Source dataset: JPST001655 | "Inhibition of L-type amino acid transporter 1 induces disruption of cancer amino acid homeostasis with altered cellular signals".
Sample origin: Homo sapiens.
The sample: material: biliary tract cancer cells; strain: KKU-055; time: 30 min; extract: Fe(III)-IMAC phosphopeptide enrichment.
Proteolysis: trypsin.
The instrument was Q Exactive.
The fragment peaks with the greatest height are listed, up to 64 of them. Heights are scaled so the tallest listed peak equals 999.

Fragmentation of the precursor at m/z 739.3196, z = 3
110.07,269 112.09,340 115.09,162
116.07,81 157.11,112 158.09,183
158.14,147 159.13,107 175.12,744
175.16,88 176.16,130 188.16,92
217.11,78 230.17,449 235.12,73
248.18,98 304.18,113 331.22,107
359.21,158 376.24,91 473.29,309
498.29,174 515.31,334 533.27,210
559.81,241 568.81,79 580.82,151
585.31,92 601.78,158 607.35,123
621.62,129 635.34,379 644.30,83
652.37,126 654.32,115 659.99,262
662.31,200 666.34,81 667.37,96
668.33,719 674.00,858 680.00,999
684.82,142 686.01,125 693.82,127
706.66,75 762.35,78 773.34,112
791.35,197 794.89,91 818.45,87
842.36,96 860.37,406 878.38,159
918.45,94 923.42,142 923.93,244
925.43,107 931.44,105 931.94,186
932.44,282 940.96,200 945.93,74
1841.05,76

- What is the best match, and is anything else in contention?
  (tmt)-ERHPS(ph)WRS(ph)EETQER
Estimated probability: 0.99

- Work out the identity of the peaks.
  imm. H (110.07), imm. R-NH3 (112.09), y1-H2O (157.11), y1-NH3 (158.09), y1 (175.12), intact tag (230.17), a1 (331.22), b1 (359.21), b2-NH3 (498.29), b2 (515.31), y4 (533.27), b7-H3PO4^2 (580.82), y9-H3PO4^2 (601.78), b3-NH3 (635.34), y5-H2O (644.30), b3 (652.37), y5 (662.31), precursor-H3PO4^3 (706.66), y6-H2O (773.34), y6 (791.35), b5-H3PO4 (818.45), y7-H3PO4 (860.37)

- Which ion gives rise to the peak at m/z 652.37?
  That's b3 at m/z 652.37, in other words the first 3 residues (ERH), charge 1+.

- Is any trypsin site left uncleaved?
  2 found, after R2 and R7.

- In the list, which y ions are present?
  y1, y4, y5 and y6.